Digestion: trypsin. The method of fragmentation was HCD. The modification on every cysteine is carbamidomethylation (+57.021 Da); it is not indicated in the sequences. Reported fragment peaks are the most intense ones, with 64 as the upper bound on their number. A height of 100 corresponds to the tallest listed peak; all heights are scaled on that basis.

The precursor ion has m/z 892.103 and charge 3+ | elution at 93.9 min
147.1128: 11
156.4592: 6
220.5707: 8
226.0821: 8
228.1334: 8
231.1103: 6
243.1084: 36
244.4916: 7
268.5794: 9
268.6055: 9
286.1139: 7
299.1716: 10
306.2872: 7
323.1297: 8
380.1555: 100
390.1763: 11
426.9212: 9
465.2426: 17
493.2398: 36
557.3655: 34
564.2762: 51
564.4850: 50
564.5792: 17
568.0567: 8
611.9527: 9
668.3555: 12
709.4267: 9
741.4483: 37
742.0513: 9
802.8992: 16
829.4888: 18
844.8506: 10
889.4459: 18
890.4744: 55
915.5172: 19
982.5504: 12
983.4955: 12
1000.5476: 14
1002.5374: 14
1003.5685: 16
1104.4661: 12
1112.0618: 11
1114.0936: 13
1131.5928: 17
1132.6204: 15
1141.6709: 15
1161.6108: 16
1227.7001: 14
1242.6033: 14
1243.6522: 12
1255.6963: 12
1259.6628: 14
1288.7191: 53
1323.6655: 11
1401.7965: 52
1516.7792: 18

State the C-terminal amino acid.
Lysine, i.e. K.

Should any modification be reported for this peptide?
Yes (cyclisation to pyroglutamate on the N-terminus).

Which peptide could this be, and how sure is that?
  [Gln->pyro-Glu]-QNPGLAYGNPYSGIQESSSPSPLSIK (high, 99%)

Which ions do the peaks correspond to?
y1 +K at 147.11 | y5 at 557.37 | y7 +PS at 741.45 | y9 +SS at 915.52 | y10 +S at 1002.54 | y11 +E at 1131.59 | y15 at 1516.78 | b2 +[Gln->pyro-Glu]-QN at 226.08 | b4 +PG at 380.16 | b5 +L at 493.24 | b6 +A at 564.28 | a5 at 465.24 | int GIQ at 299.17

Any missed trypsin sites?
Zero missed sites.